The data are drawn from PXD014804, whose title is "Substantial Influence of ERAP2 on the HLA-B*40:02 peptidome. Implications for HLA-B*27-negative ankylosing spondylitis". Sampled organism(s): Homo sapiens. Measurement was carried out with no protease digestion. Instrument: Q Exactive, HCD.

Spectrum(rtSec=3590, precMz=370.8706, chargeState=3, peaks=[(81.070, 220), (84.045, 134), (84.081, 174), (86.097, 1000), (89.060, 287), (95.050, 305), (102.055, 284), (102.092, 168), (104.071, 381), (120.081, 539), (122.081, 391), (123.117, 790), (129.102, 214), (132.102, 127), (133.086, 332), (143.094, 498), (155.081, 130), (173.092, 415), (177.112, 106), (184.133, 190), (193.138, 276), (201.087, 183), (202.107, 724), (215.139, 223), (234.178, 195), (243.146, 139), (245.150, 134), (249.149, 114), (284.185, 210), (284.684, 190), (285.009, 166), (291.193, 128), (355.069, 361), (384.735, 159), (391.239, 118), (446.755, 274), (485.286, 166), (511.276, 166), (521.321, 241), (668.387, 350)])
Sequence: AEELFARKF, probability 99%
Modified residues: none
Elemental formula: C52H79N13O14
Error: +2.7 ppm
Share of listed intensity explained: 35%
Cleavages seen: 4 of 8
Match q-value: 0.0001
Neutral mass: 1109.590 Da
Order not fixed by the main ion series: A1-E2, A6-F9
Fragment matches: 84.045 is imm E-H2O, 84.081 is imm K-NH3, 86.097 is imm L/I, 102.055 is imm E, 120.081 is imm F, 173.092 is a2, 201.087 is b2, 391.239 is y6²⁺, 446.755 is y7-H2O²⁺, 511.276 is y8-H2O²⁺, 521.321 is y4, 668.387 is y5